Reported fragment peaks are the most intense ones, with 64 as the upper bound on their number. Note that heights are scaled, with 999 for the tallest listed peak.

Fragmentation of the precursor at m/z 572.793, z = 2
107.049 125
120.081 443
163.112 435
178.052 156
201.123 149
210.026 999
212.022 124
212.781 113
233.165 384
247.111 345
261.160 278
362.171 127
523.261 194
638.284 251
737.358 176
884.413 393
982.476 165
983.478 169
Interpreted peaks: 523.261: y5, 638.284: y6, 737.358: y7, 884.413: y8, 261.160: b2, 233.165: a2, 362.171: internal-FVD, 120.081: imm F
Candidate: LFFVDFGGSR [90%]
Modifications: none
Monoisotopic mass: 1143.5713 Da
Explained intensity: 45%
Cleavages seen: 4 of 9
Precursor neutral mass: 1143.571 Da
Stretches of unproven order: L1-F2, F6-R10

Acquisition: Cleaved with trypsin. The peptide ions were fragmented by HCD; the mass spectrometer was Q Exactive.